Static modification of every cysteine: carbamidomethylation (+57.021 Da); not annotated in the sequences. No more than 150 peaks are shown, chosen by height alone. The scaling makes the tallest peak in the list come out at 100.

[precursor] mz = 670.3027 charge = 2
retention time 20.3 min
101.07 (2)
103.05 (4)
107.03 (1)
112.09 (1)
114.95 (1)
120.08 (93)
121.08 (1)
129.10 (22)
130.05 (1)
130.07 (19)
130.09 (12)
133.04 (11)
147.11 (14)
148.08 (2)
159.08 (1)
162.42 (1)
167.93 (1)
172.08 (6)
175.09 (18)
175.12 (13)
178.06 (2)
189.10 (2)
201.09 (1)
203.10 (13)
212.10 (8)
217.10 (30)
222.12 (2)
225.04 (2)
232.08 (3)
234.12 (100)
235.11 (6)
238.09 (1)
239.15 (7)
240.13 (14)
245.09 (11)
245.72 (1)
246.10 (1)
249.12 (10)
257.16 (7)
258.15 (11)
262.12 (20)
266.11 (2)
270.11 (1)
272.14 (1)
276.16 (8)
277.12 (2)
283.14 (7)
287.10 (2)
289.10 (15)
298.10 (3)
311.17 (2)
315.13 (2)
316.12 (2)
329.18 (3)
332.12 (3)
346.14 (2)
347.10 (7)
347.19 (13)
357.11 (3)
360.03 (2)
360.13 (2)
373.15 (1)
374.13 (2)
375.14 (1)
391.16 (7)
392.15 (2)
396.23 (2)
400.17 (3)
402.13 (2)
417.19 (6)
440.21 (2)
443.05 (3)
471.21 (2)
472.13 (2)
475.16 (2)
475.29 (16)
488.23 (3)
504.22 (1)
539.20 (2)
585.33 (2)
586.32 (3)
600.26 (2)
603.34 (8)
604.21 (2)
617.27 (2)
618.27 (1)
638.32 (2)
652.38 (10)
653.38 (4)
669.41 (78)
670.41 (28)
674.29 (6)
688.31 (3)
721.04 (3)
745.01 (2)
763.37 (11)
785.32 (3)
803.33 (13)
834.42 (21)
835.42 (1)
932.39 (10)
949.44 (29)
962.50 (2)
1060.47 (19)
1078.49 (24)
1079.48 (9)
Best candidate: NFEDACQKAEK (secure, 99%)
Modified residues: only the fixed ones; Elemental formula: C55H86N16O21S; Precursor error: +2.6 ppm; Cleavages seen: 9 of 10; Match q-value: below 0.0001; Residues whose order the peaks leave open: N1-F2
Peak labels:
y1+	147.11
y2+	276.16
y3+	347.19
y4+	475.29
y5+	603.34
y6+	763.37
y7+	834.42
y8+	949.44
y9+	1078.49
b2+	262.12
b3+	391.16
y1-H2O+	129.10
y1-NH3+	130.09
y2-H2O+	258.15
y3-H2O+	329.18
y5-H2O+	585.33
y5-NH3+	586.32
y9-H2O+	1060.47
b2-NH3+	245.09
b3-H2O+	373.15
b3-NH3+	374.13
a2+	234.12
internal AE	201.09
internal AC	232.08
internal FE-CO	249.12
internal QK	257.16
internal FE	277.12
internal CQ	289.10
internal EDA-H2O	298.10
internal EDA	316.12
internal DAC	347.10
internal ACQ	360.13
internal FED	392.15
internal CQK	417.19
internal DACQ	475.16
internal ACQK	488.23
imm. Q	101.07
imm. F	120.08
imm. C(cam)	133.04
imm. F 13C	121.08
b2-NH3+ 13C	246.10

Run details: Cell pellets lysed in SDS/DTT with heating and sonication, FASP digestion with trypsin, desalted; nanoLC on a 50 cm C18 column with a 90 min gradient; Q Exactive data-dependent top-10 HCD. Experimental condition: material: cell pellet. enzyme=trypsin. Measured on Q Exactive.